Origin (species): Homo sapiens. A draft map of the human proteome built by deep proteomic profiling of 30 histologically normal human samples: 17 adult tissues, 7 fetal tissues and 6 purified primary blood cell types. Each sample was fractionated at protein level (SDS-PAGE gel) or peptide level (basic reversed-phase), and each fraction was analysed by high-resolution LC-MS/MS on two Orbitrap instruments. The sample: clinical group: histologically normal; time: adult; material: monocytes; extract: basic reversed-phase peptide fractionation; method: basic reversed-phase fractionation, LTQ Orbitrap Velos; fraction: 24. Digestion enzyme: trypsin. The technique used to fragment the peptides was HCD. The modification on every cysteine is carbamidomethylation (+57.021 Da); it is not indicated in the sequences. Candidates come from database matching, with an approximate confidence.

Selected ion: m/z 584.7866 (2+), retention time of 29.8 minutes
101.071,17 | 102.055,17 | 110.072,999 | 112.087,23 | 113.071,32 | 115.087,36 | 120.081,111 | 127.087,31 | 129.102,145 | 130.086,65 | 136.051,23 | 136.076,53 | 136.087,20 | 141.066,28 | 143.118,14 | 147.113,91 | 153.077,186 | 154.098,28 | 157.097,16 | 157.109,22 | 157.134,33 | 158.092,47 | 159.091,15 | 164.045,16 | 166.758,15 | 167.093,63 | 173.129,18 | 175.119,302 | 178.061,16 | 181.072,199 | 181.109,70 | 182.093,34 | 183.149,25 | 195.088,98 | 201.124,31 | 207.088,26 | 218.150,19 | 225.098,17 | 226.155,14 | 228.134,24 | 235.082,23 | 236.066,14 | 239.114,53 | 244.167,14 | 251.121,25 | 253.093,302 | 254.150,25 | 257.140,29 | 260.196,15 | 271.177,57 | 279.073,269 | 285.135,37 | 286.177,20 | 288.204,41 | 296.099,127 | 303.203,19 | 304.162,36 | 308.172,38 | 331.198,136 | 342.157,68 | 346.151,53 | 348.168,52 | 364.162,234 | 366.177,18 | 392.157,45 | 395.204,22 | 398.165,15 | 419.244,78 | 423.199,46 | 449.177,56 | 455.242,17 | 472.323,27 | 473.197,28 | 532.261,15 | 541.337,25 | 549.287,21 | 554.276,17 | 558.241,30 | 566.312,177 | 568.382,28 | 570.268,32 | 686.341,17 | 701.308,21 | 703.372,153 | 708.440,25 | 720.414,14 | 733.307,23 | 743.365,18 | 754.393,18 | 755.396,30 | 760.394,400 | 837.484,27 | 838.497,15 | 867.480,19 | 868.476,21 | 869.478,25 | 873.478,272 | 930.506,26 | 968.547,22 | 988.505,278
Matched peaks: [(175.119, "y_1 +R"), (288.204, "y_2 +L"), (419.244, "y_3 +M"), (566.312, "y_4 +F"), (703.372, "y_5 +H"), (760.394, "y_6 +G"), (873.478, "y_7 +L"), (988.505, "y_8 +D"), (181.072, "b_1 +(+43.01)-H"), (296.099, "b_2 +D"), (157.109, "y_1-H2O"), (158.092, "y_1-NH3"), (271.177, "y_2-NH3"), (549.287, "y_4-NH3"), (686.341, "y_5-NH3"), (743.365, "y_6-NH3"), (153.077, "a_1"), (167.093, "GH-CO internal"), (195.088, "GH internal"), (257.140, "HF-CO internal"), (285.135, "HF internal"), (308.172, "LGH internal"), (342.157, "GHF internal"), (423.199, "DLGH internal"), (455.242, "LGHF internal"), (473.197, "GHFM internal"), (110.072, "immonium H"), (112.087, "immonium R-NH3"), (120.081, "immonium F")]
Sequence: (+43.01)-HDLGHFMLR 99%
Modified residues: carbamylation on the N-terminus | Order taken from the database: none